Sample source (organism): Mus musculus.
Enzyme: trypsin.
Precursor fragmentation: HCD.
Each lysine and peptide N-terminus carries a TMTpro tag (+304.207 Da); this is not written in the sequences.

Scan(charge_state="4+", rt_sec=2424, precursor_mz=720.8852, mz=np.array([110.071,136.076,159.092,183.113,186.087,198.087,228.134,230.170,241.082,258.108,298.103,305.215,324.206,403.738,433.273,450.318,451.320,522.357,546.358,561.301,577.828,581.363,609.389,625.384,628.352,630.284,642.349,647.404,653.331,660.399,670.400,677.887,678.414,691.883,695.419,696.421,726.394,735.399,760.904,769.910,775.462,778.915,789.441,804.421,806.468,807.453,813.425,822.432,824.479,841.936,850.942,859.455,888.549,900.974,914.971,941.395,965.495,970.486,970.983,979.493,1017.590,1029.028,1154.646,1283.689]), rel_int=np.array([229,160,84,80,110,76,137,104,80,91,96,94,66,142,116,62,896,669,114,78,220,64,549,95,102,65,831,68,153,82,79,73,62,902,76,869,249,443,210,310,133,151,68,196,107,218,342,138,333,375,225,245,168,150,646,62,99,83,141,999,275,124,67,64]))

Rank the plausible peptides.
1. QITQIEHEVSSSGQEVQSSAK	99%

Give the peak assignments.
immonium H at 110.071 | int GQ at 186.087 | int VQ at 228.134 | int QE at 258.108 | whole tag at 305.215 | y5-H2O^2 at 403.738 | b1 at 433.273 | y1 at 451.320 | y2 at 522.357 | b2 at 546.358 | b7^2 at 577.828 | y3 at 609.389 | b8^2 at 642.349 | b3 at 647.404 | y4-H2O at 678.414 | b9^2 at 691.883 | y4 at 696.421 | b10-H2O^2 at 726.394 | b10^2 at 735.399 | b11-H2O^2 at 769.910 | b4 at 775.462 | b11^2 at 778.915 | y5-H2O at 806.468 | y5-NH3 at 807.453 | b12-H2O^2 at 813.425 | b12^2 at 822.432 | y5 at 824.479 | b13-H2O^2 at 841.936 | b13^2 at 850.942 | b5 at 888.549 | b14^2 at 914.971 | b15-H2O^2 at 970.486 | b15-NH3^2 at 970.983 | b15^2 at 979.493 | b6 at 1017.590 | b16^2 at 1029.028 | b7 at 1154.646 | b8 at 1283.689